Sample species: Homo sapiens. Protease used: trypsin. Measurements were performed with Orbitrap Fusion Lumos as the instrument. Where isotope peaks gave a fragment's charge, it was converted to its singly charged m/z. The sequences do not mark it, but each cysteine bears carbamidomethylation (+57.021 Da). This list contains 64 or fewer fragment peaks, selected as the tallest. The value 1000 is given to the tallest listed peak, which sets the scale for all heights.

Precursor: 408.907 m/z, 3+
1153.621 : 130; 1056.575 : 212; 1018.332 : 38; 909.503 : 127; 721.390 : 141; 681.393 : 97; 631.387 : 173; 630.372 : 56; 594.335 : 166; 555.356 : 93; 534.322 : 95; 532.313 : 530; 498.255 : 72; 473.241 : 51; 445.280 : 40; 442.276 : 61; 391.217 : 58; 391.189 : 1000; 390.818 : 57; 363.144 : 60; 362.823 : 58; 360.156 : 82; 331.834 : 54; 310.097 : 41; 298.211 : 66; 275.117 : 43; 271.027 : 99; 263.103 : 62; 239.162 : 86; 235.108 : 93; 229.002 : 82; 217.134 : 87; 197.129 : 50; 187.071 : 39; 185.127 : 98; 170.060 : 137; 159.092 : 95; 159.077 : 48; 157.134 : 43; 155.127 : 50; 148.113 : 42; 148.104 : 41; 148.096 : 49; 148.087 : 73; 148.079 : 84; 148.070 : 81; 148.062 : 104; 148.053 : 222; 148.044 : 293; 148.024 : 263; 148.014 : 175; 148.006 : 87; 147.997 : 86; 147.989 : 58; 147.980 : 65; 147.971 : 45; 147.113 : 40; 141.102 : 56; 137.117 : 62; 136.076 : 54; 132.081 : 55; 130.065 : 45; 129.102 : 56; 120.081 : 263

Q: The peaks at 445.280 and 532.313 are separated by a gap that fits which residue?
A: With a residue mass of 87.032, serine (S) matches the gap of 87.033.

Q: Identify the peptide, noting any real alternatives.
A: K[Label:13C(6)15N(2)]TDQLVSFLR[Label:13C(6)15N(4)]
Confidence in the match: almost certain
Also possible: n/a

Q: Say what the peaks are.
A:
- y4, 532.31
- immonium F, 120.08
- y5, 631.39
- b5, 594.34
- b8-H2O, 909.50
- y1, 185.13
- y2, 298.21
- y3, 445.28

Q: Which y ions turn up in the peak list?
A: y1, y2, y3, y4 and y5.

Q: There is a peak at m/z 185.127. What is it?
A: Assignment for m/z 185.127: y1, i.e. the last residue (R), charge 1+.

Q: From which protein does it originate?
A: Serine/threonine-protein phosphatase 6 regulatory subunit 1 (PPP6R1, Q9UPN7), residues 135 to 144.